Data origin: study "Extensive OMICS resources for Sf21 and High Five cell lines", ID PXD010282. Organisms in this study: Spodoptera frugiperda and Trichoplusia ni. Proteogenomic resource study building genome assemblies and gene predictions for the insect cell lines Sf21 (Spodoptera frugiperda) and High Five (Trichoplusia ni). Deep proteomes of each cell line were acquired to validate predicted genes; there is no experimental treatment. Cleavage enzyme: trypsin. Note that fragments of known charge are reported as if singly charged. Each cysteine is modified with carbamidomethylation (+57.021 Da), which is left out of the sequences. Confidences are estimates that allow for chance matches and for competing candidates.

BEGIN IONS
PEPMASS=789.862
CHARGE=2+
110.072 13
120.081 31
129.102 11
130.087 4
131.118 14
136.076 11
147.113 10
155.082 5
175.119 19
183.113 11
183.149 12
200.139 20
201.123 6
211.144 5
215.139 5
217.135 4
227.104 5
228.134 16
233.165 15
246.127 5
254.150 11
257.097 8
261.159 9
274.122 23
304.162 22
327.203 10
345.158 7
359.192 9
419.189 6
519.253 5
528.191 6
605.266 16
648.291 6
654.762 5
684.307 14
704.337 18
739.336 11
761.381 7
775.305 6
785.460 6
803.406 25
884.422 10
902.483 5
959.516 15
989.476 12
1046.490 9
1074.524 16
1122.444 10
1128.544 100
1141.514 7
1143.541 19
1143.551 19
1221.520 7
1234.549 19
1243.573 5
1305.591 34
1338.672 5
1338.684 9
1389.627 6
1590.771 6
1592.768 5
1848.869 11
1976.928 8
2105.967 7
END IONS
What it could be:
#1 ICACDGVVVWDER - 0.90
Monoisotopic mass: 1577.6966 Da
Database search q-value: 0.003
Order not shown by the fragments: I1-C2, D5-V7
Marked peaks:
* 175.119 = y_1
* 304.162 = y_2
* 419.189 = y_3
* 605.266 = y_4
* 704.337 = y_5
* 803.406 = y_6
* 1074.524 = y_9
* 1234.549 = y_10
* 1305.591 = y_11
* 274.122 = b_2
* 345.158 = b_3
* 246.127 = a_2